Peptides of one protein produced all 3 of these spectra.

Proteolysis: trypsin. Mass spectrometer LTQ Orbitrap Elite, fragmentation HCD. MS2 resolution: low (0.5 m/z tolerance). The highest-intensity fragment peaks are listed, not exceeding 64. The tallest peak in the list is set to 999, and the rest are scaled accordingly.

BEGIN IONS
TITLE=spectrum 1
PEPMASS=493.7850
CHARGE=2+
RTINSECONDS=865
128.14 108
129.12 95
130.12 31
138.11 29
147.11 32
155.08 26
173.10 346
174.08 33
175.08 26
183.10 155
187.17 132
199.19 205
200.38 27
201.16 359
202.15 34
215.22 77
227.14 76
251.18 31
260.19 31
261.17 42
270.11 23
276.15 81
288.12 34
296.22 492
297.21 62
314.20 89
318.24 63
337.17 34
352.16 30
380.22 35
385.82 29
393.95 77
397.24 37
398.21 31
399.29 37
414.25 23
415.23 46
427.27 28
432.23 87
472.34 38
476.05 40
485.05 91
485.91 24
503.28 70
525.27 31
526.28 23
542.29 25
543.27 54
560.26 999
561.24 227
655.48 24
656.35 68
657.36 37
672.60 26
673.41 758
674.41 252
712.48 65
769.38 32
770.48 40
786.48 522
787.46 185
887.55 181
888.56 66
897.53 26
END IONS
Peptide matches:
* VTIIGANGNK, near certain
Peak identities: y1+ 147.11; a2+ 173.10; b2-H2O+ 183.10; b2+ 201.16; y2+ 261.17; b3-H2O+ 296.22; b3+ 314.20; y3+ 318.24; y7++ 337.17; a4+ 399.29; y4-H2O+ 414.25; y4-NH3+ 415.23; b4+ 427.27; y4+ 432.23; prec-H2O++ 485.05; y5+ 503.28; y6-H2O+ 542.29; y6-NH3+ 543.27; y6+ 560.26; y6+ 13C 561.24; y7-NH3+ 656.35; y7-NH3+ 13C 657.36; y7+ 673.41; y7+ 13C 674.41; y8+ 786.48; y8+ 13C 787.46; y9+ 887.55; y9+ 13C 888.56

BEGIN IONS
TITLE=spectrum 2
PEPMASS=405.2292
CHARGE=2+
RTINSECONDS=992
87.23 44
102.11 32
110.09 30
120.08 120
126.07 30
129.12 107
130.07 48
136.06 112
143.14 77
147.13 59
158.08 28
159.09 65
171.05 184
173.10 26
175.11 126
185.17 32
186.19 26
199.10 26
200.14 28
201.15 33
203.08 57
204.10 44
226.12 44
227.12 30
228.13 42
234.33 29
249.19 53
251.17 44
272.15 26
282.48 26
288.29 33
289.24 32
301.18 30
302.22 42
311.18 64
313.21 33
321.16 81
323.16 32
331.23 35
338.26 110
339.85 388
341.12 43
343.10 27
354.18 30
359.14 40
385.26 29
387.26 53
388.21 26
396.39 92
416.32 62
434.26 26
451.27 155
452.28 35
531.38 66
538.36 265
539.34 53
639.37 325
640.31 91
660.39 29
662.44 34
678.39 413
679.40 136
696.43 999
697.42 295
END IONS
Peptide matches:
* IGTSLYR, near certain
Peak identities: imm Y 136.06; a2+ 143.14; y1-NH3+ 158.08; b2+ 171.05; y1+ 175.11; b3+ 272.15; y2-NH3+ 321.16; a4+ 331.23; y2+ 338.26; y6-H2O++ 339.85; b4-H2O+ 341.12; b4+ 359.14; prec-H2O++ 396.39; y3-NH3+ 434.26; y3+ 451.27; y3+ 13C 452.28; y4+ 538.36; y4+ 13C 539.34; y5+ 639.37; y5+ 13C 640.31; y6-H2O+ 678.39; y6+ 696.43; y6+ 13C 697.42

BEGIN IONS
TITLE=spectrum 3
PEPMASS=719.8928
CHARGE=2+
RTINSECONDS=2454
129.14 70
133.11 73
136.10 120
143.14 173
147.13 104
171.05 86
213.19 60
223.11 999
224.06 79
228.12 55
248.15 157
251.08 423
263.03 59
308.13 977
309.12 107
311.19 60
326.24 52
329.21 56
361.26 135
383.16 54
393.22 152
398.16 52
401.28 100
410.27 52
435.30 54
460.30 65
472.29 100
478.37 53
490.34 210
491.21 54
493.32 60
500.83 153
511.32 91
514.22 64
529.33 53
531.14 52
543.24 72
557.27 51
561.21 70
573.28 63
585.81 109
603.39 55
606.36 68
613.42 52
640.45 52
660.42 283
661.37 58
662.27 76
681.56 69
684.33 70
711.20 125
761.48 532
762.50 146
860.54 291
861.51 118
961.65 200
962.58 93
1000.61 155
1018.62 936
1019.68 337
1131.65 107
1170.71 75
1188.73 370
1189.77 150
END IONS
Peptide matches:
* SYGLGTVTGIEITK, near certain
Peak identities: y1-H2O+ 129.14; imm Y 136.10; y1+ 147.13; a2+ 223.11; y2+ 248.15; b2+ 251.08; b3+ 308.13; y3+ 361.26; a4+ 393.22; b5-H2O+ 460.30; y4-H2O+ or y9-H2O++ 472.29; b5+ 478.37; y4+ 490.34; y4+ 13C 491.21; y10-H2O++ 500.83; b6-H2O+ 561.21; y5+ 603.39; y6+ 660.42; prec-H2O++ 711.20; y7+ 761.48; y7+ 13C 762.50; y8+ 860.54; y8+ 13C 861.51; y9+ 961.65; y9+ 13C 962.58; y10-H2O+ 1000.61; y10+ 1018.62; y10+ 13C 1019.68; y11+ 1131.65; y12-H2O+ 1170.71; y12+ 1188.73; y12+ 13C 1189.77

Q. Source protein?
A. SpoIID/LytB domain protein (Ccel_0527, B8I6L7, Ruminiclostridium cellulolyticum).

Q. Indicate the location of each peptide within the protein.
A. IGTSLYR (219-225), SYGLGTVTGIEITK (388-401), VTIIGANGNK (482-491).

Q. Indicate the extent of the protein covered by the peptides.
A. In residues: 31 of 546, or 6%.